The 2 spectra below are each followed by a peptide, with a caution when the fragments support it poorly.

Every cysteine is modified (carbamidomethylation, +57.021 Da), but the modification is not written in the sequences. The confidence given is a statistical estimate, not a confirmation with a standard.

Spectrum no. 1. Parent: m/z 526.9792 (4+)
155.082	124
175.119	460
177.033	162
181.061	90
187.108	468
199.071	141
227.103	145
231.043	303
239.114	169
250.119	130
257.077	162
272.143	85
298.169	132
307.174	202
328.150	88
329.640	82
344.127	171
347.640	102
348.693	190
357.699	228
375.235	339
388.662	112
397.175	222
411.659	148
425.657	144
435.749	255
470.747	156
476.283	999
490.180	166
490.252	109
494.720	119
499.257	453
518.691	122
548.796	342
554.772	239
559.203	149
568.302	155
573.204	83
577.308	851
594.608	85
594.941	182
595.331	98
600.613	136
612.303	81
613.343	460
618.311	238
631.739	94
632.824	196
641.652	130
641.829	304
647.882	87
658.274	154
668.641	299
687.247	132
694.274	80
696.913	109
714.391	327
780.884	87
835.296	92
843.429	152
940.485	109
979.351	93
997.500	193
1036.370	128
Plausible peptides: unknown

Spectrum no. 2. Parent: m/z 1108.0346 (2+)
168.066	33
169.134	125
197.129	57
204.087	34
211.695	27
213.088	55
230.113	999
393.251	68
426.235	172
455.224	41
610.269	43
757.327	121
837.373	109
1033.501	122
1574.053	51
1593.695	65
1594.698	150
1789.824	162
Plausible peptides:
1. GPDGKGMNPPSYYTQPVPVPN (prob. 90%)
Precursor mass error: +5.9 ppm
Fragment ions: [(169.134, "int(PV-CO)"), (197.129, "int(PV)"), (213.088, "y2-NH3"), (230.113, "y2"), (393.251, "int(PVPV)"), (426.235, "y4"), (455.224, "b5"), (757.327, "b8"), (837.373, "b16-NH3++"), (1593.695, "b15"), (1789.824, "b17")]

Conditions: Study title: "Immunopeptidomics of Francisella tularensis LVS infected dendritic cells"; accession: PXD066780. Peptides analyzed as is, no protease digest. The mass spectrometer was Q Exactive.